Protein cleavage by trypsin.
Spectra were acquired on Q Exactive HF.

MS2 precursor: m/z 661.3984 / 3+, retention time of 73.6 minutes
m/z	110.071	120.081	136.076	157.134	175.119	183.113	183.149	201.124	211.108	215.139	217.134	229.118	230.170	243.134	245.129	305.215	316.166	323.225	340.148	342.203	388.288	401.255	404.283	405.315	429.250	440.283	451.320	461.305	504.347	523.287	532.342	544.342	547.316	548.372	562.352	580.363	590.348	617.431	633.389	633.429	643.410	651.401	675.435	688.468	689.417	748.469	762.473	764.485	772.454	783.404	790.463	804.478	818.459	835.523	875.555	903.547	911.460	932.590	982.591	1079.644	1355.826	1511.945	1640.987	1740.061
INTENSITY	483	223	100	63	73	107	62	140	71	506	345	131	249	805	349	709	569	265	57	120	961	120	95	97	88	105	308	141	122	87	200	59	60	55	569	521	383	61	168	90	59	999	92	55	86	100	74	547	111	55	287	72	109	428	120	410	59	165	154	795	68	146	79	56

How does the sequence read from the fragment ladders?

Precursor m/z = 661.3984, charge = 3+, neutral mass = 1981.173 Da.

y series read C-terminus first; origin at water plus a proton (19.018):
y2 580.363: +561.345 = a gap, perhaps E + K(+304.21)
y3 651.401: +71.038 = A
y4 764.485: +113.084 = L/I
y5 835.523: +71.038 = A
y6 982.591: +147.068 = F
y7 1079.644: +97.053 = P
y8 1511.945: +432.301 = K(+304.21)
y9 1640.987: +129.042 = E
y10 1740.061: +99.074 = V
Delta mass, final y ion to intact peptide (MH+): 242.12 = a gap, perhaps E + L/I, or N + Q

Start at 1.007 (a proton) and follow the b series from the N-terminus:
b2 243.134: +242.127 = a gap, perhaps E + L/I
b3 342.203: +99.069 = V
b5 903.547: +561.344 = a gap, perhaps E + K(+304.21)

Sequence with mass gaps: {242.127}VEK(+304.21)PFALA{561.345}. L = Leu or Ile.

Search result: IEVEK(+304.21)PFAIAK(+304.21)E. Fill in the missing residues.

- IE: calculated 242.127, observed 242.127
- K(+304.21)E: calculated 561.345, observed 561.345
Its calculated mass is 1981.175 Da, and the precursor gives 1981.173.

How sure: secure
Peak assignments:
ion	m/z
y3	651.401
b2	243.134
y7	1079.644
cleaved tag	305.215
int PFA	316.166
y2-H2O	562.352
y4	764.485
y2	580.363
a2	215.139
y5	835.523
b5	903.547
int PF	245.129
int PF-CO	217.134
int EVEK(+304.21)	790.463
Imm-F	120.081
y3-H2O	633.389
int PFAIAK(+304.21)	932.590
y6	982.591
y8	1511.945
int EV-CO	201.124
int EV	229.118
int AK(+304.21)	504.347
b3	342.203
a5	875.555
int K(+304.21)PFA	748.469
int PFAI	429.250
y9	1640.987
int EV-H2O	211.108
int IAK(+304.21)	617.431
y10	1740.061
int AIAK(+304.21)	688.468